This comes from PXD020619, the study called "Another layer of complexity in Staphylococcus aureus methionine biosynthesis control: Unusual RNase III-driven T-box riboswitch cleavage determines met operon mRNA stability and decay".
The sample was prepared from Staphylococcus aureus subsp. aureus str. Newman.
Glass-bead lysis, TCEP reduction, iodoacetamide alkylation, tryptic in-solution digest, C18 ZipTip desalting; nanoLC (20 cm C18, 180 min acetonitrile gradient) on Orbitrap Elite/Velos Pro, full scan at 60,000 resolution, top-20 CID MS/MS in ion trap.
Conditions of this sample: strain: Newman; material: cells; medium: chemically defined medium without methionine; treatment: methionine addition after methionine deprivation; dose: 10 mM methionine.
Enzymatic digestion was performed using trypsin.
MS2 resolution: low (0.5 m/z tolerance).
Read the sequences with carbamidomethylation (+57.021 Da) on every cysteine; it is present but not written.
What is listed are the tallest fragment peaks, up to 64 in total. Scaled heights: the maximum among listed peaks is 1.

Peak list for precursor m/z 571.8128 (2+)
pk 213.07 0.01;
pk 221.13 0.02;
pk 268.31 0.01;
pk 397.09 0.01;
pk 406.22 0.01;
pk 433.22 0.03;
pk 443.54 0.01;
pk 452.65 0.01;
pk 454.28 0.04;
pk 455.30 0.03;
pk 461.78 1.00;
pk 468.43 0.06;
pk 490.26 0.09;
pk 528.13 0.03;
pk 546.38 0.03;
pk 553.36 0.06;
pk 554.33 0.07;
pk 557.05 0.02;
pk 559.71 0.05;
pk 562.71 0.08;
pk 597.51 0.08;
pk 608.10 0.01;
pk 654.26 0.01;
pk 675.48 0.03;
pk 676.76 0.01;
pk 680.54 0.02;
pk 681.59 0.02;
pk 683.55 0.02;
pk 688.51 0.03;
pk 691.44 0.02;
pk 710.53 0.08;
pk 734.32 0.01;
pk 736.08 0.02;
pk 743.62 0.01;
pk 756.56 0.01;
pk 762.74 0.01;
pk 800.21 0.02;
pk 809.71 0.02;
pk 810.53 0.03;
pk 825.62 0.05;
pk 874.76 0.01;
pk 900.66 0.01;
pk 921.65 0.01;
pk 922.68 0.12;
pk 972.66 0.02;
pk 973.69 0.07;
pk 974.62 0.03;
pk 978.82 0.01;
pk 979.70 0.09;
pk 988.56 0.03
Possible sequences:
- YGPDLESLLK[+8.0142] (uncertain)
- YGPDIESLLK[+8.0142] (uncertain)
These differ only by I and L, which have the same mass.
Measured neutral mass: 1141.611 Da
Peak labels for the first candidate: 268.31 y2+; 468.43 y4+; 597.51 y5+; 710.53 y6+; 825.62 y7+; 922.68 y8+; 461.78 y8++; 979.70 y9+; 490.26 y9++; 221.13 b2+; 433.22 b4+; 546.38 b5+; 675.48 b6+; 988.56 b9+